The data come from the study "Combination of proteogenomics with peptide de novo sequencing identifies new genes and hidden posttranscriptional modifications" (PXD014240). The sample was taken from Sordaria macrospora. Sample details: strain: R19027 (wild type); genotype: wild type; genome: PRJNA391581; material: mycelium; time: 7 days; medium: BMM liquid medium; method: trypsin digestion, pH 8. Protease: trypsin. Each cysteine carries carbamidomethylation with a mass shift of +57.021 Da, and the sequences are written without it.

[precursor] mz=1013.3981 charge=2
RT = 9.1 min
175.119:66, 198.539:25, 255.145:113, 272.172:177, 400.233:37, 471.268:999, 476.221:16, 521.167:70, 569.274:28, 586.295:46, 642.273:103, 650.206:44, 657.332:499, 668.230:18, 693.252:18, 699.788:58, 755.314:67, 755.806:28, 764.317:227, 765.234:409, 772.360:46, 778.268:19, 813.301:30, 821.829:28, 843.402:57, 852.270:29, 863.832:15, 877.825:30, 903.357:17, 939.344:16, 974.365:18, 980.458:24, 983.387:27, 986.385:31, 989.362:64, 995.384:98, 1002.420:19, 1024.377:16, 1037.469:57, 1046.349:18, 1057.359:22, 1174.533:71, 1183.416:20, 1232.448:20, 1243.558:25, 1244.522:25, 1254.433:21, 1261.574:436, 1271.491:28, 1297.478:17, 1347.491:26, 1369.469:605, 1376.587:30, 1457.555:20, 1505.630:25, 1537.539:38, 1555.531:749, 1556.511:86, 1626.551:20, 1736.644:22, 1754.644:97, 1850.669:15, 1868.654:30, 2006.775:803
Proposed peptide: GYYDEDSHGHADADAQPR, carrying a sodium ion in place of a proton (+21.982 Da) at an undetermined site
Confidence: strong, 90%
Source protein: Translation elongation factor IF5A C-terminal domain-containing protein (SMACR_01601, A0A8S8ZZ67)
Position in protein: 2-19
Peak assignments:
mz,ion
175.119,y1+
272.172,y2+
400.233,y3+
471.268,y4+
586.295,y5+
657.332,y6+
772.360,y7+
843.402,y8+
980.458,y9+
1037.469,y10+
1174.533,y11+
1261.574,y12+
1376.587,y13+
1505.630,y14+
821.829,y15++
903.357,y16++
521.167,b4+
650.206,b5+
765.234,b6+
852.270,b7+
1046.349,b9+
1183.416,b10+
1254.433,b11+
1369.469,b12+
1555.531,b14+
778.268,b14++
1626.551,b15+
1754.644,b16+
877.825,b16++
255.145,y2-NH3+
569.274,y5-NH3+
1243.558,y12-H2O+
1244.522,y12-NH3+
813.301,y15-NH3++
1537.539,b14-H2O+
1736.644,b16-H2O+